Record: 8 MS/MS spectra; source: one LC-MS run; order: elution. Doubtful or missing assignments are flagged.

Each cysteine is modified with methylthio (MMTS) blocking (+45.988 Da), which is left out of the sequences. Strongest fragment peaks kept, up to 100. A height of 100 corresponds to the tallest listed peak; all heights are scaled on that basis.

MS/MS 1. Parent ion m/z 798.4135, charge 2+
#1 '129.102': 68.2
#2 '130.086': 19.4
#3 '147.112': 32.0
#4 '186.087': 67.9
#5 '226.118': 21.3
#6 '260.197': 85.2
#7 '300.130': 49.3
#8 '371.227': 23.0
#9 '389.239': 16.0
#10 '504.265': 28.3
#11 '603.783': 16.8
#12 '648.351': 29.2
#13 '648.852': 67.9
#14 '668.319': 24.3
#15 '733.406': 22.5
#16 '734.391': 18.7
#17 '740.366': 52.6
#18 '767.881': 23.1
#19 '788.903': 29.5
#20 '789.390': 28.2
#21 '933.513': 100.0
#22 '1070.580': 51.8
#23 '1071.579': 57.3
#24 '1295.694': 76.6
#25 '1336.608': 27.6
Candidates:
- ANNPQHSITKDEIK at M+1 (high, 99%)
Elemental formula: C67H111N21O24
Bonds covered: 8 of 13
Peaks accounted for: y1 at 147.112 | y2 at 260.197 | y3 at 389.239 | y4 at 504.265 | y6 at 733.406 | y9 at 1070.580 | y11 at 1295.694 | y11 2+ at 648.351 | b2 at 186.087 | b3 at 300.130 | b12 2+ at 668.319 | y1-H2O at 129.102 | y1-NH3 at 130.086 | y3-H2O at 371.227 | precursor-H2O 2+ at 788.903 | internal-PQ at 226.118 | y11 2+ 13C at 648.852 | y9 13C at 1071.579

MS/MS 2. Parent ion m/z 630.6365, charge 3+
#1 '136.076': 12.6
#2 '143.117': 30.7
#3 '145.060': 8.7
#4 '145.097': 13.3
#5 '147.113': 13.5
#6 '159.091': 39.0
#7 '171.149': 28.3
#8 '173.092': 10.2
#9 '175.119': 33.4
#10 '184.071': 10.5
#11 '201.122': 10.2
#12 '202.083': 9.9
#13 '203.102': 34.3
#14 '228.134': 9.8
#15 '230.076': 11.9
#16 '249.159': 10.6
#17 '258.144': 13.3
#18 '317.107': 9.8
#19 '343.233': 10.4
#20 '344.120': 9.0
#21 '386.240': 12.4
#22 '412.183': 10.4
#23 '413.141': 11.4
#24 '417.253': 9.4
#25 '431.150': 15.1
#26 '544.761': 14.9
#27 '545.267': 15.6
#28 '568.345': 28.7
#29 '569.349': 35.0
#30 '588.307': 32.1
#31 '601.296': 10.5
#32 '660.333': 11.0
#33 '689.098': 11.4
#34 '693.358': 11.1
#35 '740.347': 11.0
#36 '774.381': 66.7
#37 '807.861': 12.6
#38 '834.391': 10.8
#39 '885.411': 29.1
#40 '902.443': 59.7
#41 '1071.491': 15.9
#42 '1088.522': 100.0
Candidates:
- SGLNDNSIWQNNENKR at M+1 (high, 98%)
Elemental formula: C77H121N27O29
Bonds covered: 9 of 15
Peaks accounted for: y1 at 175.119 | y3 at 417.253 | y5 at 660.333 | y6 at 774.381 | y7 at 902.443 | y8 at 1088.522 | y8 2+ at 544.761 | y9 2+ at 601.296 | b2 at 145.060 | b3 at 258.144 | y7-NH3 at 885.411 | y8-NH3 at 1071.491 | y13-NH3 2+ at 807.861 | internal-NS-H2O at 184.071 | internal-SI at 201.122 | internal-NS at 202.083 | internal-LN at 228.134 | internal-ND at 230.076 | internal-DNS at 317.107 | internal-NDN at 344.120 | internal-NDNS at 431.150 | immonium W at 159.091 | y8 2+ 13C at 545.267

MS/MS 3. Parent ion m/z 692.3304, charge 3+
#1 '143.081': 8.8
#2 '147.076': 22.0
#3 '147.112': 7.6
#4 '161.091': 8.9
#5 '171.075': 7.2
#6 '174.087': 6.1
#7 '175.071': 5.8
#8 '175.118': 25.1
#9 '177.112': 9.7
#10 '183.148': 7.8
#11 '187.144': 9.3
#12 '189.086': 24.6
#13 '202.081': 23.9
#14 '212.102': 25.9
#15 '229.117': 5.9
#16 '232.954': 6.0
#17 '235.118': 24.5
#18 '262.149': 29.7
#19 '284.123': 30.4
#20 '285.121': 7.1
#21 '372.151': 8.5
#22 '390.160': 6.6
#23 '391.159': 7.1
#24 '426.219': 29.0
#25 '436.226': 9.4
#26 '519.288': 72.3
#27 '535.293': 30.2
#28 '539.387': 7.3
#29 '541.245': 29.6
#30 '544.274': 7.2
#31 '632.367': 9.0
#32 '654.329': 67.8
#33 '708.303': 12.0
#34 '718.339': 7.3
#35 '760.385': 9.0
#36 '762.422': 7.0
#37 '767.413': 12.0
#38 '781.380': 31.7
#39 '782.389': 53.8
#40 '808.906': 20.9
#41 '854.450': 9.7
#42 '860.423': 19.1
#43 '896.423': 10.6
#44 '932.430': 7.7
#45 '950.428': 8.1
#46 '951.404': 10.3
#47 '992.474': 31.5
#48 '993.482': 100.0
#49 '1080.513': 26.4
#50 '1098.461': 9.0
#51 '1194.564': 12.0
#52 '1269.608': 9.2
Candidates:
- SSPADPHLSDVNSILDNHR at M+1 (fairly high, 90%)
Elemental formula: C86H136N28O32
Bonds covered: 10 of 18
Peaks accounted for: y1 at 175.118 | y3 at 426.219 | y4 at 541.245 | y5 at 654.329 | y6 at 767.413 | y7 at 854.450 | y11 at 1269.608 | y13 2+ at 760.385 | y14 2+ at 808.906 | b2 at 175.071 | a2 at 147.076 | internal-PAD at 284.123

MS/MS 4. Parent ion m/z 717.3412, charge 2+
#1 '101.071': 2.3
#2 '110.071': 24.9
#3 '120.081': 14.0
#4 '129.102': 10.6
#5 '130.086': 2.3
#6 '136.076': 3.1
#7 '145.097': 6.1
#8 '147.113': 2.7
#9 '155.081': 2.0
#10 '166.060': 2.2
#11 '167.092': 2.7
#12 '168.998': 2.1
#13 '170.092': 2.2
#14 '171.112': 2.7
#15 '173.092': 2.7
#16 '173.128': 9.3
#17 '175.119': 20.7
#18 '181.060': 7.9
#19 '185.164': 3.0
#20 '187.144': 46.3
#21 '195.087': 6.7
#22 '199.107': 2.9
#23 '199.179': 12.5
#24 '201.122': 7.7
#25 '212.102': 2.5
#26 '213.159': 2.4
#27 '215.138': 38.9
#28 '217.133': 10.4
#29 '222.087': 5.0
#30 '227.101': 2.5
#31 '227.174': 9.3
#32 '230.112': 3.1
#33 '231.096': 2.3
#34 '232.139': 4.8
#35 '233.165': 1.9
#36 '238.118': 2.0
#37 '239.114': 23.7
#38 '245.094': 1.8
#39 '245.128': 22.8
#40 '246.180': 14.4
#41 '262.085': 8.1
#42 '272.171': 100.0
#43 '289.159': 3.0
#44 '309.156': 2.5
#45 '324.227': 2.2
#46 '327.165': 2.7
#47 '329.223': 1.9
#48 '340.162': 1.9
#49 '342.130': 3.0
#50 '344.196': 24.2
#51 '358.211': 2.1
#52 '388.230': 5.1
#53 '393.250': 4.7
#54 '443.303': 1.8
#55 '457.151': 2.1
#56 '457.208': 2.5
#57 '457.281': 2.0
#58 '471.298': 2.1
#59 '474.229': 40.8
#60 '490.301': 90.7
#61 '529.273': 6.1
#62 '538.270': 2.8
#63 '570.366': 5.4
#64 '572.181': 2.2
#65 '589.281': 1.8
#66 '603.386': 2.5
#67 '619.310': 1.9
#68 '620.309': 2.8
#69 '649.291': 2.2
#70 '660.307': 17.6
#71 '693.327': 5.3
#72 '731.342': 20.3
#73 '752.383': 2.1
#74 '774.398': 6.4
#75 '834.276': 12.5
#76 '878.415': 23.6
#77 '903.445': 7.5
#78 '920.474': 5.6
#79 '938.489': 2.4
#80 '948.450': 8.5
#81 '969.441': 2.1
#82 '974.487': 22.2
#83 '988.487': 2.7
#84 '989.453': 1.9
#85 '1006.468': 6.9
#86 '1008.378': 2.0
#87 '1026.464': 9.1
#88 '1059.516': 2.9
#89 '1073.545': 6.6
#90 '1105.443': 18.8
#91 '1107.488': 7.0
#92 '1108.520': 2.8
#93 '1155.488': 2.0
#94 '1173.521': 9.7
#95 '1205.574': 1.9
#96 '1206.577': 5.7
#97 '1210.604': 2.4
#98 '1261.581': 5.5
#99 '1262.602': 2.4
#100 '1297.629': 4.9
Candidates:
- TILPEDDDFDPR at M+1 (fairly high, 90%)
Elemental formula: C62H93N15O24
Bonds covered: 6 of 11
Peaks accounted for: y1 at 175.119 | y2 at 272.171 | y5 at 649.291 | y8 at 1008.378 | y9 at 1105.443 | b2 at 215.138 | a2 at 187.144 | internal-ILP at 324.227 | internal-PED at 342.130 | internal-PEDDD at 572.181 | immonium F at 120.081

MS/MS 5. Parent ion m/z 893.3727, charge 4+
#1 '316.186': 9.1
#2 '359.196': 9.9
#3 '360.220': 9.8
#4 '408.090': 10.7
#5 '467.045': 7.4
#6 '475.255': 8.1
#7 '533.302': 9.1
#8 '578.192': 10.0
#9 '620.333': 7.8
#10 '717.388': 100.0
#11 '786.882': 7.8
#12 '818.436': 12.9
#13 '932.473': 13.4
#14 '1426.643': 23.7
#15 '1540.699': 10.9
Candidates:
- VACEEIDVDDELNNEDETGENEENTPSSSAIR at M+1 (low, 55%)
Peaks accounted for: y5 at 533.302 | y6 at 620.333 | y7 at 717.388 | y7 2+ at 359.196 | y8 at 818.436 | y9 at 932.473 | b5 at 578.192 | internal-CEE at 408.090

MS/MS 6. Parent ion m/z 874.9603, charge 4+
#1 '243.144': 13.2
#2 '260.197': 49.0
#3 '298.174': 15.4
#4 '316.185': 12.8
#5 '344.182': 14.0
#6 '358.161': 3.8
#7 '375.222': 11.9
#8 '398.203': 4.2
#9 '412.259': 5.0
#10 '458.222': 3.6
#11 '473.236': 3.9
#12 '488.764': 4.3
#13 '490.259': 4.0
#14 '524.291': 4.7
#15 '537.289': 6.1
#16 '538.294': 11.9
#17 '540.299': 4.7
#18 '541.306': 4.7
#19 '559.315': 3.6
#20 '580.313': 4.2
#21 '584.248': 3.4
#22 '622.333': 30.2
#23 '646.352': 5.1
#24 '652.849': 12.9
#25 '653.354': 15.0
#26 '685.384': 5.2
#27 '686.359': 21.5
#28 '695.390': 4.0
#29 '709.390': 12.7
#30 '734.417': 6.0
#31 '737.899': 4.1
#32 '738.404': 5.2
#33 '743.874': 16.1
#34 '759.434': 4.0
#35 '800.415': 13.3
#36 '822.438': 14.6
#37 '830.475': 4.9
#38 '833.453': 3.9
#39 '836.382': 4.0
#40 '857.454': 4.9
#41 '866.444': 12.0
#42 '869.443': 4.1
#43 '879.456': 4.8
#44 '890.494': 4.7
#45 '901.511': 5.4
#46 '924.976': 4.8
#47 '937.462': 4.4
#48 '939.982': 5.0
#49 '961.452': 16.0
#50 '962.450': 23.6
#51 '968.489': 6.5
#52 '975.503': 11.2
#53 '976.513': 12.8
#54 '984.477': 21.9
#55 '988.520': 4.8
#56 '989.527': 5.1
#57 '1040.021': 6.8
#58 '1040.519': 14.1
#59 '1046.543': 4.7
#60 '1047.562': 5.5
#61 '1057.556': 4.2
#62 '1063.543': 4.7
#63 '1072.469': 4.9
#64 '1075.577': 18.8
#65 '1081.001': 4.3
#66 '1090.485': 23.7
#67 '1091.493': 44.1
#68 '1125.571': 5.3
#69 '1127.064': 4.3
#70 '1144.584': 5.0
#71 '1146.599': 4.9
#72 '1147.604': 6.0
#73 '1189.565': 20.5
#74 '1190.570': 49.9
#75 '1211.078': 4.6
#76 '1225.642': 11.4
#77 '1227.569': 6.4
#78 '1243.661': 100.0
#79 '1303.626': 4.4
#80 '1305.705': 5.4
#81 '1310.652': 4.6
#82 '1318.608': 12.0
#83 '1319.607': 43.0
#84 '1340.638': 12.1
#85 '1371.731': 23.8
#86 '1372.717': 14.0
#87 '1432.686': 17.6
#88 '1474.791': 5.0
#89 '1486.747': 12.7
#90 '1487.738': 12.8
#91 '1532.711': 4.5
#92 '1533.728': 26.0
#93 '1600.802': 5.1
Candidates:
- NKTELVHGPVTAGLGSSTFLDGAPASSAAIRN(+0.98)DIK at M+1 (fairly high, 90%)
Elemental formula: C151H247N43O52
Bonds covered: 22 of 34
Peaks accounted for: y2 at 260.197 | y3 at 375.222 | y4 at 490.259 | y5 at 646.352 | y6 at 759.434 | y7 at 830.475 | y8 at 901.511 | y11 at 1146.599 | y12 at 1243.661 | y12 2+ at 622.333 | y14 at 1371.731 | y14 2+ at 686.359 | y15 at 1486.747 | y15 2+ at 743.874 | y16 2+ at 800.415 | y21 2+ at 1040.021 | b2 at 243.144 | b4 at 473.236 | b6 at 685.384 | b7 at 822.438 | b8 at 879.456 | b9 at 976.513 | b9 2+ at 488.764 | b10 at 1075.577 | b10 2+ at 538.294 | b13 2+ at 652.849 | b14 2+ at 709.390 | b15 at 1474.791 | b15 2+ at 737.899 | b23 2+ at 1127.064 | y10-H2O at 1057.556 | y12-H2O at 1225.642 | b11-NH3 2+ at 580.313 | b18-H2O 2+ at 866.444 | b19-H2O 2+ at 939.982 | internal-PVT at 298.174 | internal-TEL at 344.182 | b13 2+ 13C at 653.354 | b15 2+ 13C at 738.404 | y21 2+ 13C at 1040.519 | y11 13C at 1147.604 | y15 13C at 1487.738

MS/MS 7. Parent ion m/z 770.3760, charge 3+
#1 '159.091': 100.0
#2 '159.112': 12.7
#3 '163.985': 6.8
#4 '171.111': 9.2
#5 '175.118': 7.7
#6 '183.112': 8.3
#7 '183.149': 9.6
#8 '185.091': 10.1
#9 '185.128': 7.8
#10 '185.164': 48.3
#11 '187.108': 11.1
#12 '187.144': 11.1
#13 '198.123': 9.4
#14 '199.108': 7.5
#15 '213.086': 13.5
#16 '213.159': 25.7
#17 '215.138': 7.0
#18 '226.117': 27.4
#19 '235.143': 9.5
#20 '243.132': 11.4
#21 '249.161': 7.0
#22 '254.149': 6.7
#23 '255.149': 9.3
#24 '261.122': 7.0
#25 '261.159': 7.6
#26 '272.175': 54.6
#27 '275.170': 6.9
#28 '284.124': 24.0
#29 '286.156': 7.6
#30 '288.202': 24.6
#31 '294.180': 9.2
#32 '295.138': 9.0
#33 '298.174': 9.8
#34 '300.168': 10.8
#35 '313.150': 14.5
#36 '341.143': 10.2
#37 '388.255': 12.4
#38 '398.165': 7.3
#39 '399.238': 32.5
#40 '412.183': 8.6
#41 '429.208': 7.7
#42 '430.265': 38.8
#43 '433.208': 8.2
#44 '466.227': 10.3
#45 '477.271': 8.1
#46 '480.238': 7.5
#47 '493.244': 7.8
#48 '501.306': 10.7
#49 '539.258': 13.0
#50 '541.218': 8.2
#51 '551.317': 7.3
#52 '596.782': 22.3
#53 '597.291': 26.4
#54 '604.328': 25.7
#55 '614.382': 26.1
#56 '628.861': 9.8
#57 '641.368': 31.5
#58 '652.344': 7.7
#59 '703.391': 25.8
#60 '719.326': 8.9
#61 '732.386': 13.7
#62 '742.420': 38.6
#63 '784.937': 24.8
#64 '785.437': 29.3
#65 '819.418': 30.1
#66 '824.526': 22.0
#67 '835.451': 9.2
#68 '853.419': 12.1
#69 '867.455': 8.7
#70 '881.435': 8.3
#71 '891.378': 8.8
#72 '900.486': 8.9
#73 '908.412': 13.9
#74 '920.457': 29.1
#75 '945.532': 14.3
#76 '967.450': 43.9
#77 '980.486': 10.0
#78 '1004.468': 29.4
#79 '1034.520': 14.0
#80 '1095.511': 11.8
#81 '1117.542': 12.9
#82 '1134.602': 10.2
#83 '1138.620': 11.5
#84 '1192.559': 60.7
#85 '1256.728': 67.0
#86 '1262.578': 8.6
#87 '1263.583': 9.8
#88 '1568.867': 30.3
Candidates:
- FEQDKAN(+0.98)GLIPQDAEINMFK (fairly high, 85%)
Elemental formula: C102H157N25O34S
Bonds covered: 9 of 19
Peaks accounted for: y2 at 294.180 | y4 at 539.258 | y5 at 652.344 | y8 at 967.450 | y9 at 1095.511 | y10 at 1192.559 | y10 2+ at 596.782 | b6 at 719.326 | b8 at 891.378 | b9 at 1004.468 | b10 at 1117.542

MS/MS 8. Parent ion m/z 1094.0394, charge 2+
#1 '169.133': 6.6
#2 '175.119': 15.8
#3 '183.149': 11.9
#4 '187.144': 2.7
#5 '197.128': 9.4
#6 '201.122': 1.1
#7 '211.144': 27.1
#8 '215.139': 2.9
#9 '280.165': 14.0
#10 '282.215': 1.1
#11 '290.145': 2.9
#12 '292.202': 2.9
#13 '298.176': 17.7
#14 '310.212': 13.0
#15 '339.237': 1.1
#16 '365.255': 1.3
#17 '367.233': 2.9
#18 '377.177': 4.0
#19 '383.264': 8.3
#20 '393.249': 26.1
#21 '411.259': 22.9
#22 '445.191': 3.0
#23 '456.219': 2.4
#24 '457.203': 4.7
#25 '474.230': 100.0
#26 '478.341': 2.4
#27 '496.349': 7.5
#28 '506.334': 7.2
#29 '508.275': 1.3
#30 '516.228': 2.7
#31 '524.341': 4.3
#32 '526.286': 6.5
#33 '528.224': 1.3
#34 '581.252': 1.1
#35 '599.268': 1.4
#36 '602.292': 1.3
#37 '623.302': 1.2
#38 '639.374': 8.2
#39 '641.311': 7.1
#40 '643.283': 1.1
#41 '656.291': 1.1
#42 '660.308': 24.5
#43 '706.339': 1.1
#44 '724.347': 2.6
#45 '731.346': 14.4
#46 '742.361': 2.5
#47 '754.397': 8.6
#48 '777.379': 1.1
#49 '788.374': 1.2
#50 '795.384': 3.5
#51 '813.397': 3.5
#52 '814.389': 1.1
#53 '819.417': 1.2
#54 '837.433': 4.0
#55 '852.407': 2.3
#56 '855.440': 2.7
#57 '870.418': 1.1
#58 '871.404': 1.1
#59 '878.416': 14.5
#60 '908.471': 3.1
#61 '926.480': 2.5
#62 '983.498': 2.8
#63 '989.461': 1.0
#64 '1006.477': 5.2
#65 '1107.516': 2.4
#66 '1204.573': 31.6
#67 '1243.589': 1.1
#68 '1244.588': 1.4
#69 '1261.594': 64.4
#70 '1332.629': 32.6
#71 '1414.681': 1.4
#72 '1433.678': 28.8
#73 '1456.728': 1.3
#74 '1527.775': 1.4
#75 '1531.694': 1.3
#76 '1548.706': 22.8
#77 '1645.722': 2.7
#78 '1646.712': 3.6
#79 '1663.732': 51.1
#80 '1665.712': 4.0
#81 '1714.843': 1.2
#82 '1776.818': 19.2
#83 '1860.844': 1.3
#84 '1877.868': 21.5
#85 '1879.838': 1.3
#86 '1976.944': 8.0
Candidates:
- VPLTPEMIDSQVLKEM(+15.99)YR, carrying a sodium ion in place of a proton (+21.982 Da) at an undetermined site (low, 40%)
Peaks accounted for: y1 at 175.119 | y5 at 742.361 | y6 at 855.440 | y14 at 1776.818 | y15 at 1877.868 | b2 at 197.128 | b3 at 310.212 | b4 at 411.259 | y5-H2O at 724.347 | y6-H2O at 837.433 | y15-NH3 at 1860.844 | b3-H2O at 292.202 | b4-H2O at 393.249 | a2 at 169.133 | a3 at 282.215 | a4 at 383.264

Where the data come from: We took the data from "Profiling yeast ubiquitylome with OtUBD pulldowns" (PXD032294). Sample species: Saccharomyces cerevisiae. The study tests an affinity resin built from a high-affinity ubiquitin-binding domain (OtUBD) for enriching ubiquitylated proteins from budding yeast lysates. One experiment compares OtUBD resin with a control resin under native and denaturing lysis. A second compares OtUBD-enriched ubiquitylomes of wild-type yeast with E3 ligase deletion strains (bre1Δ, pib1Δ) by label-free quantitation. The proteins underwent trypsin digestion. Note that the instrument was Q Exactive.